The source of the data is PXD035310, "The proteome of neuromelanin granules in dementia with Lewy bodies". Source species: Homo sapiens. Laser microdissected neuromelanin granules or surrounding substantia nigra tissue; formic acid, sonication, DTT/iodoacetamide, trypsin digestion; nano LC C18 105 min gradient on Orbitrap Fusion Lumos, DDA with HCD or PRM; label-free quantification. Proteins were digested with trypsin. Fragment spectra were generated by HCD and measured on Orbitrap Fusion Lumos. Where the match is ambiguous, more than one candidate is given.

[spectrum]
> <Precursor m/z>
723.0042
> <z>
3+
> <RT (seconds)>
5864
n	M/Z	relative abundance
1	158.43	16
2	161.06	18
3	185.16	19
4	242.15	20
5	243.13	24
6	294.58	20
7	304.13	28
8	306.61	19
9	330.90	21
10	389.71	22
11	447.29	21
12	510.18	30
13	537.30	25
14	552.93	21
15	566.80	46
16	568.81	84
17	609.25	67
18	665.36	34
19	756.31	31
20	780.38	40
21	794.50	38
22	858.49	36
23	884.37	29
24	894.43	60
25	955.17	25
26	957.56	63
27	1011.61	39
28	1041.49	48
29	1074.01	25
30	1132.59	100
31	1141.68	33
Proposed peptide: [+57.0215]-SSYDVFQLEFNDGAYNIK, probability 65%
Assignments:
- 510.18: b4
- 537.30: y4
- 609.25: b5
- 665.36: y6
- 756.31: b6
- 780.38: y7
- 884.37: b7
- 894.43: y8
- 1041.49: y9